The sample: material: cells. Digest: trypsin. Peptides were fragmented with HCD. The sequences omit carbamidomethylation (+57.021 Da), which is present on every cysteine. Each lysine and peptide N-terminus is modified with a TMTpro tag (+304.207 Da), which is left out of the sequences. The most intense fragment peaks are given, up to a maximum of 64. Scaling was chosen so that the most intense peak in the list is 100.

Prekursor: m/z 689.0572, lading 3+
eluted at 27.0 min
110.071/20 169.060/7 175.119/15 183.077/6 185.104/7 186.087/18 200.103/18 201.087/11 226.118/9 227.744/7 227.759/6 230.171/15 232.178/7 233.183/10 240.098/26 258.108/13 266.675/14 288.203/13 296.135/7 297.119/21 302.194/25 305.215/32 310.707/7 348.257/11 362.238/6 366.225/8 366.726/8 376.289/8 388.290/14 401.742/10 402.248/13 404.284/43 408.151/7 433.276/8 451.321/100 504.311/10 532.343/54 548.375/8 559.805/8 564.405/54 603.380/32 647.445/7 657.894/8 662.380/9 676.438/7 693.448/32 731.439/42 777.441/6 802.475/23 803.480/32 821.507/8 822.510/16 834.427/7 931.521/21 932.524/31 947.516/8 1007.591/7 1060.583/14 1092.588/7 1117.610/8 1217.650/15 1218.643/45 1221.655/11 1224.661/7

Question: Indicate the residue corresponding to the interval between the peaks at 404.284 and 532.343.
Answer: The residue matching the gap of 128.059 is glutamine (Q), residue mass 128.059.

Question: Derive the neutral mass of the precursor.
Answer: The neutral mass is 2064.150 Da, from (m/z − 1.00728) × 3.

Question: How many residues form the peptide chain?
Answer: 13 residues.

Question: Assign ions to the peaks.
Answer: int AE-H2O (183.077); int QG (186.087); int QA (200.103); int AE (201.087); int EQ-H2O (240.098); int EQ (258.108); intact tag (305.215); a1 (376.289); y4-H2O^2 (402.248); b1 (404.284); y1 (451.321); b2 (532.343); y2 (564.405); b3 (603.380); y3 (693.448); b4 (731.439); b5 (802.475); y4 (821.507); b6 (931.521); y7-NH3 (1117.610)

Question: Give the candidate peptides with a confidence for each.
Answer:
  VQAQAEQGQQELK [99%]

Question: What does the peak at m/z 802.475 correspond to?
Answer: m/z 802.475 is due to b5, that is, the first 5 residues (VQAQA), charge 1+.

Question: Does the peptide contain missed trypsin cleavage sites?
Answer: Zero.